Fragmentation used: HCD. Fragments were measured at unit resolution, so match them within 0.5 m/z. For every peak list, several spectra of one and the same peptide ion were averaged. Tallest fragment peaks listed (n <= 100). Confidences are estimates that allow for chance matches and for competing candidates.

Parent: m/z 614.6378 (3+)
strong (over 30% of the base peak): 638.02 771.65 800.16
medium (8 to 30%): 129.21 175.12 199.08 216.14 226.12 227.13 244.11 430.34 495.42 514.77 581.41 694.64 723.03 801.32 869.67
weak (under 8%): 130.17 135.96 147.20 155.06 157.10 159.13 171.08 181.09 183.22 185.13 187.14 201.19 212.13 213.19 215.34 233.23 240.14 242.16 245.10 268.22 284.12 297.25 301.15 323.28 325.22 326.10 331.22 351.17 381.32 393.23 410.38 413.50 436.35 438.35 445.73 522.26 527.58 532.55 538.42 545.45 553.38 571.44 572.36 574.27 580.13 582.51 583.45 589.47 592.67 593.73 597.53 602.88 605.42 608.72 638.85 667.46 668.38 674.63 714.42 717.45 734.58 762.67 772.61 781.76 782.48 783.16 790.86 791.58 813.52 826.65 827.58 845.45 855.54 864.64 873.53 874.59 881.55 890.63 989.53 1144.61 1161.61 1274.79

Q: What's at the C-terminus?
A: R, arginine.

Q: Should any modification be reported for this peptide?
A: No, none to report.

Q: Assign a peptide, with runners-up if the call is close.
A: NEGPGILGDVSEEDVRR
Confidence: 0.99

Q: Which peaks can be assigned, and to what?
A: {"175.12": "y1", "216.14": "a2", "226.12": "b2-H2O", "244.11": "b2", "301.15": "b3", "331.22": "y2", "430.34": "y3", "495.42": "y8^2", "514.77": "y14^3", "545.45": "y4", "581.41": "y10^2", "638.02": "y11^2", "694.64": "y12^2", "723.03": "y13^2", "771.65": "y14^2", "800.16": "y15^2", "989.53": "y8", "1161.61": "y10", "1274.79": "y11"}

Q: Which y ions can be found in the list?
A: y1, y2, y3, y4, y8, y10, y11, y12, y13, y14 and y15.